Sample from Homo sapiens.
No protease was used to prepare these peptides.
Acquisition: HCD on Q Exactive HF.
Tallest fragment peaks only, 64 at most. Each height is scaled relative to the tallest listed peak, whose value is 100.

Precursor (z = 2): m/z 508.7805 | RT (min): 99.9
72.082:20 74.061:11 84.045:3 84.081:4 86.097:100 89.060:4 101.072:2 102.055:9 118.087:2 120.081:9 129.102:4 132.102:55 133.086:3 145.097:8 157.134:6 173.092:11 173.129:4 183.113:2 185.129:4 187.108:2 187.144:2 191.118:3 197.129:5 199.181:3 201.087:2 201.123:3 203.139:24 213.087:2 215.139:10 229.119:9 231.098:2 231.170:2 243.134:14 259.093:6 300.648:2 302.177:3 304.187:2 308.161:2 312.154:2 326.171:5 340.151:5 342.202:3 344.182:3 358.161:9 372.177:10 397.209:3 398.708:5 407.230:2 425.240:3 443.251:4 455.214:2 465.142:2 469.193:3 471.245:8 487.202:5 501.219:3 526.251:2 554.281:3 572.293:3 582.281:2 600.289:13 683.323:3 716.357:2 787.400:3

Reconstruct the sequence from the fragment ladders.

Precursor neutral mass is 1015.546 Da (m/z 508.7805, charge state 2+).

Take water plus a proton (19.018) as the start and read the y series from the C-terminus:
y1 132.102: +113.084 = L/I
y2 203.139: +71.037 = A
y3 304.187: +101.048 = T
What remains between the final y ion and the whole peptide (MH+)? 712.37 = a gap (residues unknown)

b ladder, starting at 1.007 for a proton, read from the N-terminus:
b2 243.134: +242.127 = a mass that would fit E + L/I, or K + N
b3 372.177: +129.043 = E
b4 471.245: +99.068 = V
b5 600.289: +129.044 = E

Joining the ladders at b 600.289 and y 304.187: 113.09 = L/I

Together the steps give [gap 242.127]EVELTAL, with each open stretch written as its mass. Each L may be isoleucine.

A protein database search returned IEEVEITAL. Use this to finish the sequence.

242.127: IE, 242.127 by calculation
Calculated mass 1015.544 Da; observed 1015.546 Da.

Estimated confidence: 99%
Fragment ions: 132.10 (y1), 203.14 (y2), 304.19 (y3), 243.13 (b2), 372.18 (b3), 471.25 (b4), 600.29 (b5), 185.13 (y2-H2O), 582.28 (b5-H2O), 215.14 (a2), 344.18 (a3), 443.25 (a4), 572.29 (a5), 145.10 (internal TA-CO), 173.09 (internal TA), 201.12 (internal EV-CO), 229.12 (internal EV), 231.10 (internal EE-CO), 259.09 (internal EE), 340.15 (internal EEV-H2O), 342.20 (internal VEI), 358.16 (internal EEV), 487.20 (internal EEVE), 72.08 (imm(V)), 74.06 (imm(T)), 84.05 (imm(E-H2O)), 86.10 (imm(L/I)), 102.06 (imm(E))